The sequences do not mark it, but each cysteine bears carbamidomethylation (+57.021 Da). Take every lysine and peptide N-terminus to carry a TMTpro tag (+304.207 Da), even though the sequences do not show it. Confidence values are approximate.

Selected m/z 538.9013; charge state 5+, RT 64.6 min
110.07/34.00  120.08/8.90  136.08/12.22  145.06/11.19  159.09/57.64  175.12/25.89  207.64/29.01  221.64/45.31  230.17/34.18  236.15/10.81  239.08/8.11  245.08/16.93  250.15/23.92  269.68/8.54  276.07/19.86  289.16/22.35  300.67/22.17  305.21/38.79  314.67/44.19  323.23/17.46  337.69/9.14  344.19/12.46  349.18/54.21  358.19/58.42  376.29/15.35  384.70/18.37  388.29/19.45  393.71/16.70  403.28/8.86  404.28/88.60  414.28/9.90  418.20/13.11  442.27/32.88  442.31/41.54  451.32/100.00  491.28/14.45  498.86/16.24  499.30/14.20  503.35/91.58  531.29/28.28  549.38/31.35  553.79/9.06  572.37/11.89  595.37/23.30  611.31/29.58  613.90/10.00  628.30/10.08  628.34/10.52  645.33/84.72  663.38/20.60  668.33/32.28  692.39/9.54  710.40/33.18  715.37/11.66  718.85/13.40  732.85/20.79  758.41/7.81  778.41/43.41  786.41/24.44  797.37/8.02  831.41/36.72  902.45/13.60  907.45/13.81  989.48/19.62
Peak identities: 451.32 -> y1, 442.31 -> y2++, 498.86 -> y3++, 549.38 -> y4++, 613.90 -> y5++, 491.28 -> b2, 553.79 -> b8++, 611.31 -> b9++, 668.33 -> b10++, 732.85 -> b11++, 797.37 -> b12++, 305.21 -> whole tag
Plausible peptides: {"GETSGRVDDNEETIKK": "99%"}
PTMs: only the fixed ones
Chemical formula: C95[13C]21H195N25[15N]6O40
Precursor error: -0.1 ppm
Share of listed intensity explained: 21%
Bonds covered: 9 of 15
Residues whose order the peaks leave open: G1-E2, T3-D8
Probable co-eluting peptide: HGESAWNLENR, charge 3, m/z 539.61; its peaks: 175.12 -> y1, 289.16 -> y2, 418.20 -> y3, 499.30 -> b2, 531.29 -> y4, 645.33 -> y5, 715.37 -> b4, 786.41 -> b5, 831.41 -> y6, 902.45 -> y7, 989.48 -> y8

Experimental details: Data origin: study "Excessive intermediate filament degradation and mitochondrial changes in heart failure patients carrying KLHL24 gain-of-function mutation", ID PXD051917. Derived from Homo sapiens. Protease used: trypsin. Spectra were acquired by HCD fragmentation; the instrument was Orbitrap Exploris 480.